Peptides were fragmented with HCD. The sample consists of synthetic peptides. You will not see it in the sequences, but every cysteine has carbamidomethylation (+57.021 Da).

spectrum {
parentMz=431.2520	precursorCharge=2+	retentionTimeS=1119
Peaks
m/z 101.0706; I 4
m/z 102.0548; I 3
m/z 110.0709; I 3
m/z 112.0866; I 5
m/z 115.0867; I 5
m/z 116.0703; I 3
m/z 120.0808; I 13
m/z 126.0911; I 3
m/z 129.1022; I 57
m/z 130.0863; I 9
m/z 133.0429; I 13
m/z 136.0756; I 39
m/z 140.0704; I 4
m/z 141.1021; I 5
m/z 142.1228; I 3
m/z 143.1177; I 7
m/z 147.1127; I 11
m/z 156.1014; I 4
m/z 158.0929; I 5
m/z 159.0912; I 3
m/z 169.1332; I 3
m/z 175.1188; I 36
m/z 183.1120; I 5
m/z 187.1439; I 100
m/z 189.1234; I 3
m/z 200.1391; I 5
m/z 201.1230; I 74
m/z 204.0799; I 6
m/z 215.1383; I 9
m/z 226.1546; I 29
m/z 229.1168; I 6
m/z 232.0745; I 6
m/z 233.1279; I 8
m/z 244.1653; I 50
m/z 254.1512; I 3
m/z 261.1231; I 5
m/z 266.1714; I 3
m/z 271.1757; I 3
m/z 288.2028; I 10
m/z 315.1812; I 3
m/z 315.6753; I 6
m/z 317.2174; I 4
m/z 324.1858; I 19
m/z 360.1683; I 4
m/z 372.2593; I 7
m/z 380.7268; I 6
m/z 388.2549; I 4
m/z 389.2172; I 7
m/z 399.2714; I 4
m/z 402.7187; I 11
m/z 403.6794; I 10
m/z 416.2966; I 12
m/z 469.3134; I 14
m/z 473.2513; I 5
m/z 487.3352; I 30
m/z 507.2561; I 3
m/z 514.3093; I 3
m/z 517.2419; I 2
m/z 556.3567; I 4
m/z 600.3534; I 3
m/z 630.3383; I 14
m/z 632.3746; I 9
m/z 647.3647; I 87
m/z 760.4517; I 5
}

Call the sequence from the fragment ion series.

With a charge of 2+, the precursor at m/z 431.2520 amounts to 860.489 Da as a neutral molecule.

Beginning at water plus a proton (19.018), read the y ions from the C-terminus:
y1 175.1188: +156.1010 = R
y2 288.2028: +113.0840 = L/I
y3 416.2966: +128.0938 = K
y4 487.3352: +71.0386 = A
y5 647.3647: +160.0295 = C(+57.02)
y6 760.4517: +113.0870 = L/I
From the last y ion up to MH+: 101.05 = T

TLCAKLR matches; calculated mass 860.490 Da. Telling L from I takes more than these masses.

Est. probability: 99%
Identified fragments: 175.1188 (y1), 288.2028 (y2), 416.2966 (y3), 487.3352 (y4), 647.3647 (y5), 324.1858 (y5^2+), 760.4517 (y6), 380.7268 (y6^2+), 215.1383 (b2), 158.0929 (y1-17), 271.1757 (y2-17), 399.2714 (y3-17), 630.3383 (y5-17), 315.6753 (y5-17^2+), 187.1439 (a2), 200.1391 (internal AK), 204.0799 (internal CA-28), 232.0745 (internal CA), 360.1683 (internal CAK), 473.2513 (internal LCAK), 112.0866 (immonium R-17), 133.0429 (immonium C(cam))